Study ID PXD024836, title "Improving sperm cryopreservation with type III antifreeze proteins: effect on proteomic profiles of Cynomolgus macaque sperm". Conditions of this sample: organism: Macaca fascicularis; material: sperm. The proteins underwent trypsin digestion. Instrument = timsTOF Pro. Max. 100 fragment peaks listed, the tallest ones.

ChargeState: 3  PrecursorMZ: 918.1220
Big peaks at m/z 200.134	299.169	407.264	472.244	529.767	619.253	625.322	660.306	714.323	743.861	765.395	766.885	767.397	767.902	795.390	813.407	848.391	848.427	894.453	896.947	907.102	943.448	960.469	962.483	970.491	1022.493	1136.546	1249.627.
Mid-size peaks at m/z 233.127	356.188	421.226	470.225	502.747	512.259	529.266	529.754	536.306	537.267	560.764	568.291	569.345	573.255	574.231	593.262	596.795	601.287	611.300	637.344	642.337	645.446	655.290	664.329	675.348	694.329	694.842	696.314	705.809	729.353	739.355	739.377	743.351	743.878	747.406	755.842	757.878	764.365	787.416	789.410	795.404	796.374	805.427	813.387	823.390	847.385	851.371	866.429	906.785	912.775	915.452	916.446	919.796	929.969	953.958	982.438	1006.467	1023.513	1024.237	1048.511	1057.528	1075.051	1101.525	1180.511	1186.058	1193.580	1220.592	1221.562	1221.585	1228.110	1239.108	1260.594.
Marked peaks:
m/z 299.169: b3
m/z 356.188: int(LNQ)
m/z 407.264: y3
m/z 502.747: y8-H2O 2+
m/z 536.306: y4
m/z 625.322: y10 2+
m/z 637.344: y5
m/z 747.406: y6-H2O
m/z 766.885: y13 2+
m/z 795.404: b8-H2O
m/z 796.374: b8-NH3
m/z 813.407: b8
m/z 848.427: y14 2+
m/z 894.453: y7
m/z 896.947: y15 2+
m/z 943.448: b9-NH3
m/z 960.469: b9
m/z 970.491: y16 2+
m/z 1057.528: b10
m/z 1075.051: y18-H2O 2+
m/z 1136.546: y9
m/z 1220.592: b11
m/z 1221.585: b11 isotope
m/z 1249.627: y10
Rank 1: GQLATDQVFPYPSVLNQEQTEFLK (90%)
Elemental formula: C125H190N30O40; Mass error: -11.4 ppm; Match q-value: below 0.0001; Neutral mass: 2751.344 Da